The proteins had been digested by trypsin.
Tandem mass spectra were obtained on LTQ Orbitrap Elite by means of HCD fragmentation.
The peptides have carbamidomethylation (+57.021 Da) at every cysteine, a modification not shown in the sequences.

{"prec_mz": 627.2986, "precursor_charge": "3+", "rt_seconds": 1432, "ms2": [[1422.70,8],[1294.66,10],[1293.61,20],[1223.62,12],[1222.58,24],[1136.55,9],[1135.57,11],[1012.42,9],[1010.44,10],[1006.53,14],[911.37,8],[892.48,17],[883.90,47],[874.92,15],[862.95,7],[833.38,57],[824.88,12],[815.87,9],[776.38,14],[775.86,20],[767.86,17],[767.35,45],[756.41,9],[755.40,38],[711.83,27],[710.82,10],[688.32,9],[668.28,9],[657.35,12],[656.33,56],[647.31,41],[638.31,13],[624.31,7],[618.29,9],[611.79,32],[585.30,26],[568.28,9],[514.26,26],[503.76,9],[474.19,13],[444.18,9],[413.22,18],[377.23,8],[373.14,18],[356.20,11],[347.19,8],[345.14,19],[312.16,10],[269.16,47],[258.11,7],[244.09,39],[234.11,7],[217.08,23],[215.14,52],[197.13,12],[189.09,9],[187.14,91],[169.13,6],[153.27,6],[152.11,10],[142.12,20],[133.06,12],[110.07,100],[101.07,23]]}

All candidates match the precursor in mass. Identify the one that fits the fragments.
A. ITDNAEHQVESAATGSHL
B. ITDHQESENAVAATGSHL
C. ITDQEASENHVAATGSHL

Candidate C. Matching the b and y ions to the spectrum gives 10 for A, 11 for B and 20 for C.

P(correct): 99%
Marked peaks: 101.07 immonium Q | 110.07 immonium H | 187.14 a2 | 189.09 internal-TD-CO | 197.13 b2-H2O | 215.14 b2 | 217.08 internal-TD | 244.09 internal-DQ | 258.11 internal-QE | 269.16 y2 | 312.16 b3-H2O | 345.14 internal-TDQ | 356.20 y3 | 373.14 internal-DQE | 413.22 y4 | 474.19 internal-TDQE | 503.76 y10²⁺ | 514.26 y5 | 568.28 y11²⁺ | 585.30 y6 | 611.79 y12²⁺ | 638.31 y13-H2O²⁺ | 647.31 y13²⁺ | 656.33 y7 | 711.83 y14²⁺ | 755.40 y8 | 767.35 y15-NH3²⁺ | 775.86 y15²⁺ | 833.38 y16²⁺ | 883.90 y17²⁺ | 892.48 y9 | 1135.57 y11 | 1222.58 y12 | 1293.61 y13